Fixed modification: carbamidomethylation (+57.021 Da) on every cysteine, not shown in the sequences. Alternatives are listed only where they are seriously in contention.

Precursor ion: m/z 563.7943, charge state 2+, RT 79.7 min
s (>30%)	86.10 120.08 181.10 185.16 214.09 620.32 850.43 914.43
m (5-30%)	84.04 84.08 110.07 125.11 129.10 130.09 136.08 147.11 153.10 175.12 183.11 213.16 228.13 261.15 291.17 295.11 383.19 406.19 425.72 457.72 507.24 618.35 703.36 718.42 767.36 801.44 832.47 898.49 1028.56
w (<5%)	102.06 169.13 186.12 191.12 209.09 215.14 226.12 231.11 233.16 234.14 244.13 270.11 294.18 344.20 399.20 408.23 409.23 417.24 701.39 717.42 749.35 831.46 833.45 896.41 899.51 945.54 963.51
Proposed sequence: VIFM(ox)LTDGSK
Est. probability: 99%
Next best: n/a
Mods: oxidation on M4; Formula: C50H83N11O16S; Mass error: +0.0 ppm; Cleavages seen: 8 of 9; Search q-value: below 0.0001; Stretches of unproven order: V1-I2
Fragment assignments:
m/z 84.08: imm. K-NH3
m/z 86.10: imm. L/I
m/z 120.08: imm. F
m/z 129.10: y1-H2O
m/z 130.09: y1-NH3
m/z 147.11: y1
m/z 185.16: a2
m/z 213.16: b2
m/z 215.14: internal LT
m/z 234.14: y2
m/z 291.17: y3
m/z 295.11: internal FM(ox)
m/z 406.19: y4
m/z 425.72: y8-CH4SO 2+
m/z 457.72: y8 2+
m/z 507.24: y5
m/z 620.32: y6
m/z 703.36: y7-CH4SO
m/z 749.35: y7-H2O
m/z 767.36: y7
m/z 850.43: y8-CH4SO
m/z 896.41: y8-H2O
m/z 914.43: y8
m/z 963.51: y9-CH4SO

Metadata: Origin (species): Mytilus edulis. Proteins were digested with trypsin. The instrument in this experiment was Q Exactive.